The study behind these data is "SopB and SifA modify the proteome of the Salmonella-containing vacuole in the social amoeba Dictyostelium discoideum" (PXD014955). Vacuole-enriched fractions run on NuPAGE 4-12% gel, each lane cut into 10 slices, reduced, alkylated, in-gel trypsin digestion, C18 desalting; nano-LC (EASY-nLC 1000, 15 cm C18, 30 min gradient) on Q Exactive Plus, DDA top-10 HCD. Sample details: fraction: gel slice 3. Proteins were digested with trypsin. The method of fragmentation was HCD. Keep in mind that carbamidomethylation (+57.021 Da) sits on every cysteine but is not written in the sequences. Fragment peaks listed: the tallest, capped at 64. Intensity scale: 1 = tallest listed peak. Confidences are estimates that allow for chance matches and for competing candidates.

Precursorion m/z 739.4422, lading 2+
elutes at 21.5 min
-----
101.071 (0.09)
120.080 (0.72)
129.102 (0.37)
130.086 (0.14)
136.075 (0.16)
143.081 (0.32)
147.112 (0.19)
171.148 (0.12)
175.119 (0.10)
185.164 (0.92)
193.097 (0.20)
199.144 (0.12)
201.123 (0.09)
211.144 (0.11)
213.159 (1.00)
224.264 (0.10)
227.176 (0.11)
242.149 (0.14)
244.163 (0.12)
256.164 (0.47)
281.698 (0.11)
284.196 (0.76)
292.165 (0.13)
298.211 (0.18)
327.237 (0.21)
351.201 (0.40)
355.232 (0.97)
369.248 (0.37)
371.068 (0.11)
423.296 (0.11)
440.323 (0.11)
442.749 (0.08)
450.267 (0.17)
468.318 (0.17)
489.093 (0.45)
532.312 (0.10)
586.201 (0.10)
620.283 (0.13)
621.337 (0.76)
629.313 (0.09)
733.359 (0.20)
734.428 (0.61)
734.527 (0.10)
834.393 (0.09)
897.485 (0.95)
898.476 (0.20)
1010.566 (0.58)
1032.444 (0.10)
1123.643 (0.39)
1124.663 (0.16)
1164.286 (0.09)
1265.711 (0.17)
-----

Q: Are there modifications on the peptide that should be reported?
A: Nope.

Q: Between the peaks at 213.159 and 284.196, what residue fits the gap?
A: The spacing of 71.037 matches alanine (A), whose residue mass is 71.037.

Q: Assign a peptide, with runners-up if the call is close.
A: LVAAILYLGNVGFK (99%)

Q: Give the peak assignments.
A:
ion	m/z
y1	147.112
y3	351.201
y4	450.267
y6	621.337
y7	734.428
y8	897.485
y9	1010.566
y10	1123.643
y12	1265.711
b2	213.159
b3	284.196
b4	355.232
b5	468.318
y1-18	129.102
y1-17	130.086
a2	185.164
a4	327.237
a5	440.323
internal-AA	143.081
internal-IL	227.176
internal-VAA	242.149
internal-AAI	256.164
internal-AIL	298.211
internal-AAIL	369.248
Imm-F	120.080
Imm-Y	136.075

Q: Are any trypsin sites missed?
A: No missed cleavages.

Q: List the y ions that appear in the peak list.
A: y1, y3, y4, y6, y7, y8, y9, y10 and y12.

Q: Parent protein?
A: Myosin ID heavy chain (myoD, P34109, Dictyostelium discoideum), residues 267 to 280.